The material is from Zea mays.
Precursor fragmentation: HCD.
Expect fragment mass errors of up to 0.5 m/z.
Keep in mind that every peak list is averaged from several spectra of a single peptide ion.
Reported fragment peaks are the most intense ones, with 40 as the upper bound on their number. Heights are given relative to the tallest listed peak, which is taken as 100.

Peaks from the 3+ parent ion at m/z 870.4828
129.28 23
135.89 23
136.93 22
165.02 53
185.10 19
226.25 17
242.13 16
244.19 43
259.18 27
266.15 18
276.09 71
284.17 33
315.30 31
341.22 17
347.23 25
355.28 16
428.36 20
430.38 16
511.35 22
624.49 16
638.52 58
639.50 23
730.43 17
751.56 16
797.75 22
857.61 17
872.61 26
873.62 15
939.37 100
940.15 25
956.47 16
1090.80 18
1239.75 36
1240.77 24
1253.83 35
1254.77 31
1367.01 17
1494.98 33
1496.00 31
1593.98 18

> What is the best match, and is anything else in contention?
FQAESGIPSVVGAIYTTHIPIIAPK
Chance of being right: 99%

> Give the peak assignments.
{"y2-H2O": 226.25, "y2": 244.19, "b2-NH3": 259.18, "b2": 276.09, "y3": 315.30, "b3": 347.23, "y4": 428.36, "y6": 638.52, "y6 13C": 639.50, "y7": 751.56, "y15 2+": 797.75, "y18 2+": 939.37, "y10": 1090.80, "y11": 1253.83, "y11 13C": 1254.77, "y12": 1367.01, "y14": 1494.98, "y14 13C": 1496.00, "y15": 1593.98}

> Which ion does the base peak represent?
m/z 939.37 is due to y18 2+, that is, the last 18 residues (PSVVGAIYTTHIPIIAPK), charge 2+.

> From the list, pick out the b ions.
b2 and b3.

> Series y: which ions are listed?
y2, y3, y4, y6, y7, y10, y11, y12, y14, y15 and y18.

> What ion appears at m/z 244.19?
At m/z 244.19: y2, corresponding to the last 2 residues (PK), charge 1+.